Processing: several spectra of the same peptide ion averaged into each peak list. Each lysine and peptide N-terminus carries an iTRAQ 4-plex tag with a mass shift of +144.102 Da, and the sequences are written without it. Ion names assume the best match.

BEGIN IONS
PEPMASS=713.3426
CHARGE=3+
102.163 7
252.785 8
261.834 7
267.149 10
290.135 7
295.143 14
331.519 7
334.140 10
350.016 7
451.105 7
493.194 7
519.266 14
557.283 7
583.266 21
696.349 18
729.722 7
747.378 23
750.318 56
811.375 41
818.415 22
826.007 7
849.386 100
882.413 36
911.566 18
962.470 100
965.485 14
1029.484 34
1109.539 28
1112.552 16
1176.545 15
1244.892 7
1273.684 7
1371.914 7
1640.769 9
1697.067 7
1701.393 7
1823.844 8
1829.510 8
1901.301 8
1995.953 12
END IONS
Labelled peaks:
583.266 y4
696.349 y5
811.375 y6
882.413 y7
1029.484 y8
1176.545 y9
750.318 b5
849.386 b6
962.470 b7
1109.539 b8
519.266 y4-CH4SO
747.378 y6-CH4SO
818.415 y7-CH4SO
965.485 y8-CH4SO
1112.552 y9-CH4SO
267.149 internal FF-CO
295.143 internal FF
334.140 internal FAD
Match: NNFDDVLFFADIFNM(ox)R
Match confidence: high, 99%
PTMs: oxidation on M15
Chemical formula: C95[13C]3H140N23[15N]O28S
Bond coverage: 8 of 15
Protein match: Cytoadherence-linked asexual protein 3.1 (CLAG3.1, O77310)

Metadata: Sampled organism(s): Plasmodium falciparum. Fragmentation was carried out by HCD.